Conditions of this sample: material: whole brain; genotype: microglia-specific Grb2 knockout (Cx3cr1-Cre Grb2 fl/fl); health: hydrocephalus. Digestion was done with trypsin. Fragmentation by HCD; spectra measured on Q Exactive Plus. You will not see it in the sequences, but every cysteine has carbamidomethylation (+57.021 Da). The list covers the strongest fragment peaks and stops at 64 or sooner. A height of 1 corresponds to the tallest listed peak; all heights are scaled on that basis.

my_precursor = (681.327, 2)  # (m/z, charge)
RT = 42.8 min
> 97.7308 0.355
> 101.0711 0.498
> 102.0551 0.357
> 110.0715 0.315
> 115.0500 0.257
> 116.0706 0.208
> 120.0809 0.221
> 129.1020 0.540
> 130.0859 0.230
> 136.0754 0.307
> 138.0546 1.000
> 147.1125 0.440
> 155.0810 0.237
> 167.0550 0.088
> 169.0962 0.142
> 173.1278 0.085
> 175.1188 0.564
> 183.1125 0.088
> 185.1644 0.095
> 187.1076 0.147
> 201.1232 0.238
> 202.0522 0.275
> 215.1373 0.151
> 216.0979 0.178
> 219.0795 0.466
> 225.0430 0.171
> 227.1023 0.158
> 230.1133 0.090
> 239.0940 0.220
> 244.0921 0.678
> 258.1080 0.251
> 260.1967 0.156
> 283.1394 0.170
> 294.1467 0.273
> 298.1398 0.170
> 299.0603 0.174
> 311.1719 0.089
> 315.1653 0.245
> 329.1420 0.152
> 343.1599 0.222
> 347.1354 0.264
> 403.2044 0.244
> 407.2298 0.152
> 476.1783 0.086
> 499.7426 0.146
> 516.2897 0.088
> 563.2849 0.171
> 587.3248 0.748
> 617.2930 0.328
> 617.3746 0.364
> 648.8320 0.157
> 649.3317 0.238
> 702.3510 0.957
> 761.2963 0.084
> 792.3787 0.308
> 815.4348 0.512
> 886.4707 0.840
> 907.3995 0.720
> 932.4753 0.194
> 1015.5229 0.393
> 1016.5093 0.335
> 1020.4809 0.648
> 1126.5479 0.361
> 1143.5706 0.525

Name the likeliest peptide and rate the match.
#1 AM(ox)QEAIDAINNR (prob. 0.99)

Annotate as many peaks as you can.
imm. Q (101.0711); imm. E (102.0551); b2-CH4SO (155.0810); y1 (175.1188); b2 (219.0795); b3-CH4SO (283.1394); int QEA (329.1420); b3 (347.1354); y3 (403.2044); b4 (476.1783); y9-NH3^2+ (499.7426); y4 (516.2897); y10-H2O^2+ (563.2849); y5 (587.3248); precursor-CH4SO^2+ (649.3317); y6 (702.3510); y7 (815.4348); y8 (886.4707); y9 (1015.5229); y10-NH3 (1126.5479); y10 (1143.5706)

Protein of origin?
Kinesin-like protein KIF21B (Kif21b, Q9QXL1), residues 441 to 452.

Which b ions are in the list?
b2, b3 and b4.